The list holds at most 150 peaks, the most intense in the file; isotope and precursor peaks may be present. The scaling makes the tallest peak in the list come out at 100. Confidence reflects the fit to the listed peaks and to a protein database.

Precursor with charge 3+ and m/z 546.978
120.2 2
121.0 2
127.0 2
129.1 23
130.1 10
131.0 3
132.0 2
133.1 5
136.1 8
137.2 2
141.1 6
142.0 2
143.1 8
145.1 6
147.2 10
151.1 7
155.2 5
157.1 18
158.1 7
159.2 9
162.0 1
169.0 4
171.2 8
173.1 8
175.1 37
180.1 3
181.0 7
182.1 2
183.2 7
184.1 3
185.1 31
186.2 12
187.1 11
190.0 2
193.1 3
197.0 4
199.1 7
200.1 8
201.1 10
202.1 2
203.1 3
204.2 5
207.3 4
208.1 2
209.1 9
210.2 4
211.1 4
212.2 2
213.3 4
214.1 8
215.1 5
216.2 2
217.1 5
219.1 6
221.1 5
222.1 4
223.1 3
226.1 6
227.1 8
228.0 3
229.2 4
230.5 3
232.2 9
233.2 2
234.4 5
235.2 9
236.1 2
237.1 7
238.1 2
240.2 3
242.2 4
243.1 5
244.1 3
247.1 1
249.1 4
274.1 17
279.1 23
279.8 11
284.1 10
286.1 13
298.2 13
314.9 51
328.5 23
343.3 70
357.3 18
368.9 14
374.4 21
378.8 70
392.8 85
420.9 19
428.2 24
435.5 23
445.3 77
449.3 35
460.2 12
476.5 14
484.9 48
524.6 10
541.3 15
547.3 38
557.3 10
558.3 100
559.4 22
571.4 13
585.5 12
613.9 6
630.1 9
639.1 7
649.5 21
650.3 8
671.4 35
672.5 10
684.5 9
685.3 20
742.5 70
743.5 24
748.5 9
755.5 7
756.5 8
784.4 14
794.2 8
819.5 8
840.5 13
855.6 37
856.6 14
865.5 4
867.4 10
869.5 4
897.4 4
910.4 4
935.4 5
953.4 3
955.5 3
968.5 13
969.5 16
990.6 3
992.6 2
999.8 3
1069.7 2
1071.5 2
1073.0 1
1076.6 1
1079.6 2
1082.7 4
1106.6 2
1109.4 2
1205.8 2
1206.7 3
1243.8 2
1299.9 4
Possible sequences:
1) GAPHAHNVLAILAAQR | 99%
Matched intensity: 44%; Bond coverage: 11 of 15; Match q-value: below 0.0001; Species: Mycolicibacterium smegmatis; Neutral mass: 1637.912 Da; Order not shown by the fragments: G1-A2, H4-A5, A13-Q15
Peak assignments:
y5	558.3
b8 2+	392.8
y4	445.3
b7 2+	343.3
y7	742.5
b10 2+	484.9
y1	175.1
y8	855.6
b9 2+	449.3
y6	671.4
y4-NH3 or y8 2+	428.2
y7 isotope	743.5
b2	129.1
y5 isotope	559.4
b7	685.3
y8 isotope	856.6
b8	784.4
b6	571.4
b10	968.5
b6 2+ or y2-NH3	286.1
y5 2+	279.8
y6 isotope	672.5
b3	226.1
b9	897.4
y11	1205.8

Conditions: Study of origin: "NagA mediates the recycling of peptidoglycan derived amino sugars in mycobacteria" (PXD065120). Organism of origin: Mycolicibacterium smegmatis. Conditions of this sample: material: whole cells; medium: Middlebrook 7H9; time: mid-exponential phase (OD600 0.8); genotype: wild type. Digestion was done with trypsin. The instrument was Orbitrap Fusion. The fragment scans are low resolution (about ±0.5 m/z).